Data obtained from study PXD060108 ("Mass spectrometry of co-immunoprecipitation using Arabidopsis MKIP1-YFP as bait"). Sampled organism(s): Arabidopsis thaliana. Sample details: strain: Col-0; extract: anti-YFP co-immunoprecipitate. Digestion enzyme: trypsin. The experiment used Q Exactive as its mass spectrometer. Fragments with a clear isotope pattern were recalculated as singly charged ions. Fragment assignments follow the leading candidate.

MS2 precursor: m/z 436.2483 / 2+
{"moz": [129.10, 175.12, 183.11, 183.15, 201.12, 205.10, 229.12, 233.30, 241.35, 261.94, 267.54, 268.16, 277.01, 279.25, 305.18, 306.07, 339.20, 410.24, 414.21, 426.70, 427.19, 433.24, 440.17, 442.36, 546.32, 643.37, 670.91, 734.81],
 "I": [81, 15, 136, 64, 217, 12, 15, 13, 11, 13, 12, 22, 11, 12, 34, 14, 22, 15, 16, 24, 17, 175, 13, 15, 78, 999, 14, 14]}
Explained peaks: {"y3 +ASK": 305.18, "y5 +GA": 433.24, "y6 +L": 546.32, "y7 +P": 643.37, "b2 +EV": 229.12, "y1-H2O": 129.10, "a2": 201.12, "int(PLG)": 268.16, "int(PLGA)": 339.20, "int(PLGAA)": 410.24}
Assignment: EVPLGAASK
Confidence in the match: 99%
PTMs: none; Matched intensity: 80%; Bond coverage: 4 of 8; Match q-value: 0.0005; Measured neutral mass: 870.482 Da; Order not shown by the fragments: E1-V2, G5-A6, A7-K9